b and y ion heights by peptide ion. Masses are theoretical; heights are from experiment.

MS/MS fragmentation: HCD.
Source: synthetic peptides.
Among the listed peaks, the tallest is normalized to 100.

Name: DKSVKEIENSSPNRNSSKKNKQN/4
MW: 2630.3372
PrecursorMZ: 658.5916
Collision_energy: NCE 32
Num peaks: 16
133.061 38 y1
244.129 33 b2
331.161 13 b3
465.251 18 b8++
472.255 12 y12+++
565.788 14 b10++
707.879 59 y12++
710.370 25 b19+++
734.712 21 y19+++
751.395 26 y13++
791.082 43 b21+++
794.911 32 y14++
796.746 100 y21+++
851.933 19 y15++
916.454 16 y16++
1037.517 23 y18++

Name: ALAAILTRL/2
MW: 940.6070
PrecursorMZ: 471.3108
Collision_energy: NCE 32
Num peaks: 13
132.102 2 y1
185.128 49 b2
256.166 37 b3
288.203 2 y2
308.213 3 y5++
327.203 13 b4
389.251 18 y3
440.287 2 b5
502.335 54 y4
615.419 44 y5
686.456 52 y6
757.493 100 y7
870.577 1 y8

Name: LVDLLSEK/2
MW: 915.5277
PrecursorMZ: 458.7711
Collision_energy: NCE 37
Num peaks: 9
147.113 64 y1
213.160 44 b2
276.155 25 y2
328.187 31 b3
363.187 100 y3
476.271 43 y4
589.356 31 y5
704.383 85 y6
803.451 28 y7

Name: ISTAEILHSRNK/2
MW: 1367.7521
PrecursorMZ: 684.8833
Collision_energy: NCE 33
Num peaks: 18
147.113 21 y1
201.123 14 b2
261.156 14 y2
302.171 13 b3
498.783 8 y8++
502.251 33 b5
504.289 46 y4
534.301 17 y9++
584.825 45 y10++
615.335 19 b6
628.341 64 y11++
641.348 100 y5
754.432 94 y6
867.516 58 y7
996.559 54 y8
1067.596 31 y9
1168.643 18 y10
1255.675 19 y11

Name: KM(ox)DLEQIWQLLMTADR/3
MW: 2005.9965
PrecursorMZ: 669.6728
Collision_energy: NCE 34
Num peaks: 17
175.119 50 y1
290.146 7 y2
361.183 15 y3
462.231 43 y4
504.249 9 b4
530.760 13 b8++
593.271 100 y5
594.790 7 b9++
633.291 22 b5
706.355 93 y6
761.350 42 b6
819.439 74 y7
874.434 80 b7
947.498 52 y8
1060.513 13 b8
1133.577 15 y9
1188.572 10 b9

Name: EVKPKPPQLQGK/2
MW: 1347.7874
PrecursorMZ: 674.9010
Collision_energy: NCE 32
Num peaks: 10
147.113 11 y1
204.134 25 y2
229.118 7 b2
496.798 8 y9++
560.846 41 y10++
601.848 7 b11++
767.441 92 y7
895.536 9 y8
992.589 100 y9
1120.684 7 y10

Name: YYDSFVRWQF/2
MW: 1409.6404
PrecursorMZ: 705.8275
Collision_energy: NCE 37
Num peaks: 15
166.086 13 y1
294.145 5 y2
327.134 17 b2
442.161 11 b3
480.224 5 y3
529.193 2 b4
636.325 37 y4
735.394 39 y5
882.462 24 y6
931.431 10 b7
969.494 77 y7
1084.521 100 y8
1117.510 1 b8
1245.569 1 b9
1247.584 23 y9

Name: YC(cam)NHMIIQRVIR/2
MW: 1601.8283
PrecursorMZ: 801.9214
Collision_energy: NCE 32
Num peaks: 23
175.119 100 y1
288.203 9 y2
324.101 19 b2
387.271 16 y3
438.144 10 b3
543.373 5 y4
575.203 28 b4
583.353 30 y9++
608.789 14 b9++
640.374 28 y10++
658.324 23 b10++
671.431 4 y5
706.244 31 b5
714.866 17 b11++
720.390 21 y11++
819.328 29 b6
897.599 14 y7
932.412 10 b7
1028.640 16 y8
1060.470 5 b8
1216.571 7 b9
1315.640 7 b10
1428.724 31 b11

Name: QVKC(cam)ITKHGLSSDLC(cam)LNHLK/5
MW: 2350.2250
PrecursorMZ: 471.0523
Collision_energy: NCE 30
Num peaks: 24
147.113 65 y1
228.134 5 b2
260.197 36 y2
312.695 4 y5++
392.710 40 y6++
397.256 36 y3
449.252 41 y7++
485.586 7 b13+++
506.766 29 y8++
511.299 85 y4
541.287 5 y14+++
550.282 36 y9++
574.970 5 y15+++
593.798 48 y10++
614.318 20 b16+++
624.383 100 y5
650.340 5 y11++
670.361 5 b12++
727.875 29 b13++
747.380 8 y13++
784.413 88 y6
784.417 88 b14++
897.497 19 y7
1012.524 8 y8

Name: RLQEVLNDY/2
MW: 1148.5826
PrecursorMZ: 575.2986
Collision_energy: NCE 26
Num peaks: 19
182.081 33 y1
264.150 1 b4++
270.192 3 b2
297.108 41 y2
313.685 8 b5++
370.227 5 b6++
398.251 12 b3
411.151 17 y3
427.248 2 b7++
484.762 17 b8++
524.235 10 y4
527.294 25 b4
623.304 1 y5
626.362 100 b5
739.446 84 b6
752.346 1 y6
853.489 57 b7
880.405 1 y7
968.516 55 b8

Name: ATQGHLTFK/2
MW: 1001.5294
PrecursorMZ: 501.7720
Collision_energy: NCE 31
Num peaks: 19
147.113 36 y1
173.092 32 b2
294.181 24 y2
301.151 1 b3
323.190 6 y5++
351.700 3 y6++
358.172 4 b4
395.229 33 y3
415.730 27 y7++
466.253 67 y8++
495.231 10 b5
508.313 22 y4
608.315 10 b6
645.372 20 y5
702.393 100 y6
709.363 11 b7
830.452 56 y7
856.431 8 b8
931.500 6 y8

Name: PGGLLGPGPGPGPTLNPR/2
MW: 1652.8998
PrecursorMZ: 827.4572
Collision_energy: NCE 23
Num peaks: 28
175.119 2 y1
212.103 2 b3
272.172 34 y2
325.187 31 b4
386.215 23 y3
438.271 69 b5
495.293 68 b6
499.299 3 y4
580.315 20 y12++
592.345 3 b7
608.825 38 y13++
649.367 19 b8
665.367 29 y14++
697.399 11 y6
721.909 3 y15++
750.420 22 y16++
754.421 3 y7
778.931 7 y17++
803.441 14 b10
851.473 26 y8
908.495 8 y9
1005.548 41 y10
1062.569 7 y11
1159.622 100 y12
1216.643 86 y13
1268.700 10 b15
1329.727 19 y14
1382.743 15 b16

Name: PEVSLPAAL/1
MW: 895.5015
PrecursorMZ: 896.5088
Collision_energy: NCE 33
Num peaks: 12
132.102 2 y1
203.139 6 y2
227.103 100 b2
274.176 4 y3
326.171 61 b3
371.229 69 y4
413.203 48 b4
484.313 9 y5
526.287 14 b5
623.340 3 b6
694.377 1 b7
765.414 2 b8